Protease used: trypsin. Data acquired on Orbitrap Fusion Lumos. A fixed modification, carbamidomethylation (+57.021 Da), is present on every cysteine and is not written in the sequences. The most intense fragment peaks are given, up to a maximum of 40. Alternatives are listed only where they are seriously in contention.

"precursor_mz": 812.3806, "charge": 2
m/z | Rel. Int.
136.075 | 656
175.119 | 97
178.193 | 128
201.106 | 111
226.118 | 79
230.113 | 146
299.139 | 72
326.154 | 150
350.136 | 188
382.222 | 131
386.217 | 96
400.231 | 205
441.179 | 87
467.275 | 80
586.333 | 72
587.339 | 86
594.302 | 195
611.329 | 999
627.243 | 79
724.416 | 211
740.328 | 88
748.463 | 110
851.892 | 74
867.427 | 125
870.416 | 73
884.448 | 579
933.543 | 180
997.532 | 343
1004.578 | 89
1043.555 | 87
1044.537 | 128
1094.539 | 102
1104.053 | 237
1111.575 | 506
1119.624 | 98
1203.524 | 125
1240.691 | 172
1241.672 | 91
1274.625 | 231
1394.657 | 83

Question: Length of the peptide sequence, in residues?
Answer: 13 residues in total.

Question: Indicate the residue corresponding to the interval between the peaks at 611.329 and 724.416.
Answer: Delta = 113.087; match: leucine or isoleucine (L/I) (residue mass 113.084).

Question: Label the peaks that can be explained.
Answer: y2 +PN 230.113, y3 +R 386.217, y5 +PQ 611.329, y6 +L 724.416, y7 +C 884.448, y8 +L 997.532, y9 +N 1111.575, b3 +DAY 350.136, b5 +YN 627.243, b6 +L 740.328, b11 1394.657, y5-NH3 594.302, y9-NH3 1094.539, internal PQ 226.118, internal PQR 382.222, internal YYN 441.179, immonium Y 136.075

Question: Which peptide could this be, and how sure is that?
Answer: DAYYNLCLPQRPN - 0.99

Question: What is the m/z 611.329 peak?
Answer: m/z 611.329 is y5: the last 5 residues (PQRPN), charge 1+.